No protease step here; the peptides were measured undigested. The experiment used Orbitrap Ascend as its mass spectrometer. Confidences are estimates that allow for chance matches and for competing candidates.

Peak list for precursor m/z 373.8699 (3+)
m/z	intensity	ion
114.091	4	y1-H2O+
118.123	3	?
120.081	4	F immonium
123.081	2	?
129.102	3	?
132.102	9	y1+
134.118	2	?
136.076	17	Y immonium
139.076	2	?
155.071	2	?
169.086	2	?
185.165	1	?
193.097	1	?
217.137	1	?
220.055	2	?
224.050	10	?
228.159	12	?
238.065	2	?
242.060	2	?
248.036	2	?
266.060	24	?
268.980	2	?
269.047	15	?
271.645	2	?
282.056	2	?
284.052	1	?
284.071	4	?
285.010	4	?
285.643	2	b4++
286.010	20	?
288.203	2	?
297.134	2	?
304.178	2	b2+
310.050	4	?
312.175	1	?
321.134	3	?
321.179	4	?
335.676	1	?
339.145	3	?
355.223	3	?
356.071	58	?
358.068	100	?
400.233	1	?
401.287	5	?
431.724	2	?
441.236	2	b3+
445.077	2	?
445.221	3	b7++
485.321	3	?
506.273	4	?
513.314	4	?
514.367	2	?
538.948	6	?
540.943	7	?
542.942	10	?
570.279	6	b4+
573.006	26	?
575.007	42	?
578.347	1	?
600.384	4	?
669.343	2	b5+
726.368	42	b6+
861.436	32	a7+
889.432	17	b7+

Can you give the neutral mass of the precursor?
Neutral mass: 1118.588 Da; formula: (m/z − 1.00728) × 3.

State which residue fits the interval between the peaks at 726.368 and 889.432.
Spacing 163.064 -> tyrosine (Y), residue mass 163.063.

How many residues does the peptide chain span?
9 amino acid residues.

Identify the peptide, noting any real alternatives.
FRHEVGYVL (confident, 99%)

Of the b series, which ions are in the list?
b2, b3, b4, b5, b6 and b7.

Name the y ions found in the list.
y1.

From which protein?
Deoxyhypusine hydroxylase (DOHH, Q9BU89), residues 205 to 213.

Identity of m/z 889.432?
At m/z 889.432 the ion is b7+, which denotes the first 7 residues (FRHEVGY), charge 1+.